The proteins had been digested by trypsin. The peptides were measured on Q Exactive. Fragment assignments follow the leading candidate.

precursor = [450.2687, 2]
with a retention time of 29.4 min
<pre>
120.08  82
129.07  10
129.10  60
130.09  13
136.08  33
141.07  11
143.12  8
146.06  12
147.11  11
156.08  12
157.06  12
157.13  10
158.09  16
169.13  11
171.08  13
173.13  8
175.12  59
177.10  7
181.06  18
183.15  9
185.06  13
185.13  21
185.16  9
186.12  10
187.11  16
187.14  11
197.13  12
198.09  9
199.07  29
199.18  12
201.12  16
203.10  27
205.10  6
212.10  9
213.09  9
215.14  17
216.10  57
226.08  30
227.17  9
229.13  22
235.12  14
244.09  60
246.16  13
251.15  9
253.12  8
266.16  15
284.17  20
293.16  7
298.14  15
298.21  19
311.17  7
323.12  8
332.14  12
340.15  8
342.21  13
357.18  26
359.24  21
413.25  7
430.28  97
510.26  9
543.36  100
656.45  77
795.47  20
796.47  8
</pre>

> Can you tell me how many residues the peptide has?
Residues: 8.

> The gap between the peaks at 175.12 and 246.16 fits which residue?
Peak-to-peak difference 71.04; matches alanine (A), residue mass 71.04.

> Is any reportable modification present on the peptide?
No, there is none to report.

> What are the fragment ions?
[(157.13, "internal IA-CO"), (158.09, "y1-NH3"), (175.12, "y1"), (185.13, "internal IA"), (199.18, "internal LI-CO"), (216.10, "a2"), (226.08, "b2-H2O"), (227.17, "internal LI"), (229.13, "y2-NH3"), (244.09, "b2"), (246.16, "y2"), (298.21, "internal LIA"), (340.15, "b3-NH3"), (342.21, "y3-NH3"), (357.18, "b3"), (359.24, "y3"), (413.25, "y4-NH3"), (430.28, "y4"), (543.36, "y5"), (656.45, "y6")]

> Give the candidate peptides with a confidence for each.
{"NELIALAR": 0.99}

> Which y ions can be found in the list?
y1, y2, y3, y4, y5 and y6.